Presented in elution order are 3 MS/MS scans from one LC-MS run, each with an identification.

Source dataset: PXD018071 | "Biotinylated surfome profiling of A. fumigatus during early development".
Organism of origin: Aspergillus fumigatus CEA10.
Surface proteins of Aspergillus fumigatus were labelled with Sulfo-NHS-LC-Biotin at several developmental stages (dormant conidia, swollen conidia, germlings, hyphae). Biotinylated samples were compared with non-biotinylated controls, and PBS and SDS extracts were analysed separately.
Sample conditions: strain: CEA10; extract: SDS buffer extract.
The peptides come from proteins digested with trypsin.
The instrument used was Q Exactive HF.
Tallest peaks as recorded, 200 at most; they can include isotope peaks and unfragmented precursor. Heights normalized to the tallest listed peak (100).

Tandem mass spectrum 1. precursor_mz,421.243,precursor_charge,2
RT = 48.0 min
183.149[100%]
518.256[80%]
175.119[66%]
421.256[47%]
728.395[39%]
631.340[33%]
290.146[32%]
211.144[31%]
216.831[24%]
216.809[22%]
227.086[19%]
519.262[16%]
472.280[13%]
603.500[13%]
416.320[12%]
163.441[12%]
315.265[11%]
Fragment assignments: 175.12 y1, 290.15 y2, 518.26 y4, 631.34 y5, 728.40 y6, 211.14 b2, 183.15 a2, 519.26 y4 M+1
Proposed peptide: IPIVEDR
Confidence in the match: 99%
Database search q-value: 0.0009
Protein: Nucleoporin NUP37 (KXV57_006281, A0A9P8NFM0)
Species: Aspergillus fumigatus
Neutral mass: 840.471 Da
Order not fixed by the main ion series: V4-E5

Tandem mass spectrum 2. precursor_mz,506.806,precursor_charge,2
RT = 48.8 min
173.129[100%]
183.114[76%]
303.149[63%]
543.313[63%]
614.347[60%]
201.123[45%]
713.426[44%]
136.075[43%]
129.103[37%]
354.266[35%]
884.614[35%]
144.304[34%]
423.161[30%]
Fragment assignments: 543.31 y5, 614.35 y6, 713.43 y7, 201.12 b2, 129.10 y1-H2O, 183.11 b2-H2O, 173.13 a2
Proposed peptide: VTVVAPEGLK
Confidence in the match: 90%
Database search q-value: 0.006
Protein: Uncharacterized protein (KXV57_008569, A0A8H4I0B6)
Species: Aspergillus fumigatus
Neutral mass: 1011.597 Da
Order not fixed by the main ion series: V1-T2, P6-K10

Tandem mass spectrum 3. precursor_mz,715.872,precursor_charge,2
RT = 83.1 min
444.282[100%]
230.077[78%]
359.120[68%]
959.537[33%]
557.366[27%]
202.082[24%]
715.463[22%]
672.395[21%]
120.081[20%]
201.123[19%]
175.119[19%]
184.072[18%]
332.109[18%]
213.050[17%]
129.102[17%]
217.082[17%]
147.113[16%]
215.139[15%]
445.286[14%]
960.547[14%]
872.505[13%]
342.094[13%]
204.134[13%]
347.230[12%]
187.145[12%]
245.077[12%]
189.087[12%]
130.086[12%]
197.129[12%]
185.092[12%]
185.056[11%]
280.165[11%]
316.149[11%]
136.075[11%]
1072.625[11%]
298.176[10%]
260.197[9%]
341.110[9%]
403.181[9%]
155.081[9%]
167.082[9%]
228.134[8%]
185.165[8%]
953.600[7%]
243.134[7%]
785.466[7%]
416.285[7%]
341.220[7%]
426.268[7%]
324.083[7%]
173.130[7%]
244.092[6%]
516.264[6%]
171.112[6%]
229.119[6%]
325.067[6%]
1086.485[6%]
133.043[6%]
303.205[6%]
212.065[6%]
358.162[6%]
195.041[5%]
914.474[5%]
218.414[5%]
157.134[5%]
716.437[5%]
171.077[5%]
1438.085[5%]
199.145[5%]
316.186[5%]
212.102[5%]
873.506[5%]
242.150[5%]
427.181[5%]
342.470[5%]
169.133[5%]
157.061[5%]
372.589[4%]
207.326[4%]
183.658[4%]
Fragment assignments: 147.11 y1, 260.20 y2, 347.23 y3, 444.28 y4, 557.37 y5, 672.40 y6, 872.51 y8, 959.54 y9, 1072.63 y10, 230.08 b2, 359.12 b3, 129.10 y1-H2O, 130.09 y1-NH3, 426.27 y4-H2O, 212.07 b2-H2O, 213.05 b2-NH3, 341.11 b3-H2O, 342.09 b3-NH3, 202.08 a2, 167.08 int(PS-H2O), 173.13 int(LS-CO), 185.09 int(PS), 201.12 int(LS), 215.14 int(EL-CO), 217.08 int(DE-CO), 229.12 int(ID), 243.13 int(EL), 245.08 int(DE), 280.17 int(LPS-H2O), 298.18 int(LPS), 316.15 int(SID), 358.16 int(DEL), 403.18 int(SSID), 445.29 y4 M+1, 873.51 y8 M+1, 960.55 y9 M+1
Proposed peptide: NDELSSIDLPSLK
Confidence in the match: 99%
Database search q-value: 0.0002
Protein: Protein ecm33 (ecm33, Q4WNS8)
Species: Aspergillus fumigatus
Neutral mass: 1429.729 Da
Order not fixed by the main ion series: N1-D2, S6-I7